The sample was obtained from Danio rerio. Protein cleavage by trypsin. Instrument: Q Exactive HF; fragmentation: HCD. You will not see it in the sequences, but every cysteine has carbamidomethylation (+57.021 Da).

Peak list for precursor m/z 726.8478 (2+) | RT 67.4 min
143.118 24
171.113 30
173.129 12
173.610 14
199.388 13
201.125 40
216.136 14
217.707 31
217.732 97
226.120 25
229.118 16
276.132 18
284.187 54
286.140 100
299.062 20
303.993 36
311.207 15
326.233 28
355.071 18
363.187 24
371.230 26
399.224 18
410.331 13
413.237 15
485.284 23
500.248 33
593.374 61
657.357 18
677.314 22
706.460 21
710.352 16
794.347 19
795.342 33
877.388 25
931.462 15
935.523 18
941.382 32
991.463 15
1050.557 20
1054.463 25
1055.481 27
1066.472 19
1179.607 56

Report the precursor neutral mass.
1451.681 Da, from (m/z − 1.00728) × 2.

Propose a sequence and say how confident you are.
VADLLM[+15.9949]YMHSKE
Assignment confidence: 0.95

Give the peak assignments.
363.187 is y3, 500.248 is y4, 794.347 is y6, 941.382 is y7, 1054.463 is y8, 677.314 is y11++, 171.113 is b2, 286.140 is b3, 399.224 is b4, 877.388 is y7-CH4SO, 143.118 is a2, 371.230 is a4, 413.237 is internal ADLL

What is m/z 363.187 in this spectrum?
m/z 363.187, ion y3, the last 3 residues (SKE), charge 1+.

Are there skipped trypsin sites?
1 altogether: after K11.